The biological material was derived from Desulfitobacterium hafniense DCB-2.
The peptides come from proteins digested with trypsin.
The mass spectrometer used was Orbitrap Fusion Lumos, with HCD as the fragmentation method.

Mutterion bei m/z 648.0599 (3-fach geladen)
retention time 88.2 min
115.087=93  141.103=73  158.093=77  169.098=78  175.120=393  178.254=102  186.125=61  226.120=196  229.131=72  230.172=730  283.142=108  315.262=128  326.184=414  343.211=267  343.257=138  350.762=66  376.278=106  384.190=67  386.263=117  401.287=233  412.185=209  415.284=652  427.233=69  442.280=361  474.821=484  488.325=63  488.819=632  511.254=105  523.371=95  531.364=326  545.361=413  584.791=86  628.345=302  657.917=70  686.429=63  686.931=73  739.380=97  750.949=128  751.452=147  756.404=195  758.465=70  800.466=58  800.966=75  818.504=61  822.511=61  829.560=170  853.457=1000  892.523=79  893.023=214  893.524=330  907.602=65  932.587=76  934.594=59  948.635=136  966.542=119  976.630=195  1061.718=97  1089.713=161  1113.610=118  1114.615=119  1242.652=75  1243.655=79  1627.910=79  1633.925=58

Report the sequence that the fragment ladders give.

The precursor at m/z 648.0599, charge 3+, has a neutral mass of 1941.158 Da.

In the y series, reading runs from the C-terminus and begins at water plus a proton (19.018):
y1 175.120: +156.102 = R
y3 343.211: +168.091 = a gap (could be A + P, in either order)
y4 442.280: +99.069 = V
y(n) 628.345: +186.065 = a gap (could be W, or A + D, or E + G, in either order)
y(n) 756.404: +128.059 = Q
y(n) 853.457: +97.053 = P
y(n) 966.542: +113.085 = L/I
y(n) 1113.610: +147.068 = F
y(n) 1242.652: +129.042 = E
Gap between the last y ion and the whole peptide (MH+): 699.51 = a gap (could be K(+229.16) + L/I, after taking off the terminal +229.16, in either order)

b ladder, read from the N-terminal end, beginning with a proton (1.007):
b1 343.257: +342.250 = L/I with the terminal +229.16
b3 829.560: +486.303 = a gap (could be E + K(+229.16), in either order)
b4 976.630: +147.070 = F
b5 1089.713: +113.083 = L/I

From b 343.257, y 1242.652 and the neutral mass: 357.26 = K(+229.16)

So far the sequence reads [TMT6plex]-LK[TMT6plex]EFLPQ<gap 186.065>V<gap 168.091>R, with masses in place of the unread parts. L = Leu or Ile.

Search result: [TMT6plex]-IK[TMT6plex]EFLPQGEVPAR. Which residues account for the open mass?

186.065 = GE (calculated 186.064)
168.091 = PA (calculated 168.090)
Its calculated mass is 1941.145 Da, and the precursor gives 1941.158.

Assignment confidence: 0.99
Annotated peaks: y8 853.457; tag ion 230.172; b3++ 415.284; b4++ 488.819; y3-NH3 326.184; b5++ 545.361; y1 175.120; y4 442.280; y6 628.345; y3 343.211; int(PQGE) 412.185; int(PQ) 226.120; y7 756.404; b4 976.630; b3 829.560; b5 1089.713; b9++ 13C 751.452; b1 343.257; a4 948.635; a1 315.262; b9++ 750.949; y10 13C 1114.615; y9 966.542; y10 1113.610; int(PQG) 283.142; int(PQGEV) 511.254; a5 1061.718; y7-NH3 739.380; y11 13C 1243.655; int(PA) 169.098; y1-NH3 158.093; y12++ 13C 800.966; y11 1242.652; int(PA-CO) 141.103; b8++ 13C 686.931; y2-NH3 229.131; b7++ 657.917; y8++ 427.233; b2++ 350.762; b8++ 686.429; y12++ 800.466